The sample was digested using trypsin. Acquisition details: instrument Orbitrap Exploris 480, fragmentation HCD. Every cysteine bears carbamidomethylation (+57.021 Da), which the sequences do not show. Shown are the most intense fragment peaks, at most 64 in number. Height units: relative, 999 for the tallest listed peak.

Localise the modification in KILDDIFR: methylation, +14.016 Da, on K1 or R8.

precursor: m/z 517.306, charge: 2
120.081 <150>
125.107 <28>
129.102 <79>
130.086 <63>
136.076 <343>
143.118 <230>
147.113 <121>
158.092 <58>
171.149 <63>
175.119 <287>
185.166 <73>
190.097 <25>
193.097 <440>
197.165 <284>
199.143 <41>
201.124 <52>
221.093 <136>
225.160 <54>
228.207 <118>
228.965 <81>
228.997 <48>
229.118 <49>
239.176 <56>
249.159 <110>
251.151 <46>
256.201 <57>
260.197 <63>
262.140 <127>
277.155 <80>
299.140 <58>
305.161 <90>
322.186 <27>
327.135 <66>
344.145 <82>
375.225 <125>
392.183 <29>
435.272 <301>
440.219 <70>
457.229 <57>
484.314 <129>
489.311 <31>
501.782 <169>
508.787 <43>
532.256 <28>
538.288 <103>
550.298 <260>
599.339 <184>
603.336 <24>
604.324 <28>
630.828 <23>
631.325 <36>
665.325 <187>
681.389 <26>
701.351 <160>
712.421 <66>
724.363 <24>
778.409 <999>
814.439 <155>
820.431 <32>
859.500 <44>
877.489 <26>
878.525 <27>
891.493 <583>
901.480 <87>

The observation of y3 at 435.272, y6 at 778.409 and y7 at 891.493 is consistent with K1 and inconsistent with R8. Site: K1. Peptide: K[Methyl]ILDDIFR.

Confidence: good, 90%
Interpreted peaks: y6 778.409 | y7 891.493 | y3 435.272 | y1 175.119 | y4 550.298 | y5 665.325 | b5 599.339 | imm. F 120.081 | b4 484.314 | a2 228.207 | y2-NH3 305.161 | int LDD 344.145 | b6 712.421 | y1-NH3 158.092 | int ILDD 457.229 | b2 256.201 | b2-NH3 239.176 | int LD-CO 201.124 | int LD 229.118 | b7 859.500 | parent-NH3²⁺ 508.787 | y2 322.186